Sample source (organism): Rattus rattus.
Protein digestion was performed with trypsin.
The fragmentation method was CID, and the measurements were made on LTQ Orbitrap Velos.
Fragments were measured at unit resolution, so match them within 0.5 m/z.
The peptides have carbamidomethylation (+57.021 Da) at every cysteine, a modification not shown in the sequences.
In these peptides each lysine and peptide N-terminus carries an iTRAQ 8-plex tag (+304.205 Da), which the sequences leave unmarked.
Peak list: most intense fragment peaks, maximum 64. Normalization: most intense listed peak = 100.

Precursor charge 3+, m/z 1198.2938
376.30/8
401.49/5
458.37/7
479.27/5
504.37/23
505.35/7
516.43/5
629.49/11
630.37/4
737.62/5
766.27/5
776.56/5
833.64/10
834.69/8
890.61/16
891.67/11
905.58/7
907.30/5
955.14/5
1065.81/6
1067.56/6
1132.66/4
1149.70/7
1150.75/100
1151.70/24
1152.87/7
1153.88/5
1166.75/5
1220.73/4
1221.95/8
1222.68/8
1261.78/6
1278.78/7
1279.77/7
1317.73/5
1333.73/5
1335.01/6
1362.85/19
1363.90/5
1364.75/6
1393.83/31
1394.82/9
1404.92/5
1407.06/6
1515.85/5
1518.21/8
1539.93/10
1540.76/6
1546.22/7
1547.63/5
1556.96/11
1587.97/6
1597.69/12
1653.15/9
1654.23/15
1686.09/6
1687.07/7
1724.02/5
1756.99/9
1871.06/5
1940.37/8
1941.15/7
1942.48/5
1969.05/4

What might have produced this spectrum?
AQPPSGGPVNSSGVLALAEYDQPYGGFLDILR
Confidence: confident, 99%
Also possible: none

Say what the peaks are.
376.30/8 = b1
401.49/5 = y3
458.37/7 = none
479.27/5 = none
504.37/23 = b2
505.35/7 = b2 iso1
516.43/5 = y4
629.49/11 = y5
630.37/4 = y5 iso1
737.62/5 = none
766.27/5 = none
776.56/5 = y6
833.64/10 = y7
834.69/8 = none
890.61/16 = y8
891.67/11 = y8 iso1
905.58/7 = none
907.30/5 = none
955.14/5 = none
1065.81/6 = none
1067.56/6 = none
1132.66/4 = y10-18
1149.70/7 = none
1150.75/100 = y10
1151.70/24 = y10 iso1
1152.87/7 = none
1153.88/5 = none
1166.75/5 = none
1220.73/4 = none
1221.95/8 = b22^2
1222.68/8 = none
1261.78/6 = none
1278.78/7 = none
1279.77/7 = none
1317.73/5 = none
1333.73/5 = none
1335.01/6 = none
1362.85/19 = none
1363.90/5 = none
1364.75/6 = none
1393.83/31 = y12
1394.82/9 = y12 iso1
1404.92/5 = y27^2
1407.06/6 = none
1515.85/5 = none
1518.21/8 = none
1539.93/10 = b14
1540.76/6 = b14 iso1
1546.22/7 = none
1547.63/5 = none
1556.96/11 = y13
1587.97/6 = b29-18^2
1597.69/12 = none
1653.15/9 = b15 or b30^2
1654.23/15 = none
1686.09/6 = none
1687.07/7 = none
1724.02/5 = b16
1756.99/9 = y15
1871.06/5 = none
1940.37/8 = none
1941.15/7 = none
1942.48/5 = none
1969.05/4 = none

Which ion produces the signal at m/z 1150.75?
It is y10 at m/z 1150.75: the last 10 residues (PYGGFLDILR), charge 1+.

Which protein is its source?
Cyclin-G-associated kinase (Gak, P97874, Rattus norvegicus), residues 346 to 377.